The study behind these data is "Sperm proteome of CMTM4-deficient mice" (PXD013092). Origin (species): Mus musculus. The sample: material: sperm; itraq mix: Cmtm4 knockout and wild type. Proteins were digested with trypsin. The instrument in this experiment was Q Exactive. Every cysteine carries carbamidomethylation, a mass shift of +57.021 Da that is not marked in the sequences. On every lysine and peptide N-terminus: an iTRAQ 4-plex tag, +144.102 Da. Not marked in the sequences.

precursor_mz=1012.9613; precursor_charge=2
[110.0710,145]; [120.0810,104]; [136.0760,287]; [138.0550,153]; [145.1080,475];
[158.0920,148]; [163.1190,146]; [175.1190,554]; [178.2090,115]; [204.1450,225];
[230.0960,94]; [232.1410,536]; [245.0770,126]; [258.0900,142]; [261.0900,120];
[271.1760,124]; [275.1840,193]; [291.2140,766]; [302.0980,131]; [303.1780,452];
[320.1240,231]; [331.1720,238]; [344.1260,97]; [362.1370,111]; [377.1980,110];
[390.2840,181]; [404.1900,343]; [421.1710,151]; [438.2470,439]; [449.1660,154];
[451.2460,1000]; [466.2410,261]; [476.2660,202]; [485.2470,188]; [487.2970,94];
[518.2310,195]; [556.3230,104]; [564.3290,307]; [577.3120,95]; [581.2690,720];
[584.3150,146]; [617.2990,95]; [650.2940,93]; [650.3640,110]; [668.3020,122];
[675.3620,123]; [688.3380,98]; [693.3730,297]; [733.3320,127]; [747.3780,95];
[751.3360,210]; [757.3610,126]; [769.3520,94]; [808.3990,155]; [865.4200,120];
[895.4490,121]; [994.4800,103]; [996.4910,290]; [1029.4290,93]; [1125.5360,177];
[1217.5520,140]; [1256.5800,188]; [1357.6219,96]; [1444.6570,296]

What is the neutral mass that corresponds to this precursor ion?
In daltons, 2023.908, from (m/z − 1.00728) × 2.

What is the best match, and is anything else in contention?
SAYDSTMETMNYAQIR
ID confidence: confident, 99%
Next best: none in contention

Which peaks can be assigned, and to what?
136.0760	imm Y
145.1080	whole tag
158.0920	y(1)-NH3
175.1190	y(1)
204.1450	a(1)
232.1410	b(1)
261.0900	internal-ME
271.1760	y(2)-NH3
275.1840	a(2)
303.1780	b(2)
344.1260	internal-TME-H2O
362.1370	internal-TME
438.2470	a(3)
466.2410	b(3)
487.2970	y(4)
581.2690	b(4)
650.2940	b(5)-H2O
650.3640	y(5)
668.3020	b(5)
747.3780	y(6)-NH3
751.3360	b(6)-H2O
769.3520	b(6)
895.4490	y(7)
996.4910	y(8)
1029.4290	b(8)
1125.5360	y(9)
1256.5800	y(10)
1357.6219	y(11)
1444.6570	y(12)

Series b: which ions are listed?
b1, b2, b3, b4, b5, b6 and b8.

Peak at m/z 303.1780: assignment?
mz=303.1780; ion=b(2); description=the first 2 residues (SA), charge 1+

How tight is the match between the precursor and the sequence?
By calculation the m/z is 1012.9623, which means an error of -1.0 ppm.

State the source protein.
ATP-citrate synthase (Acly, Q91V92), residues 567 to 582.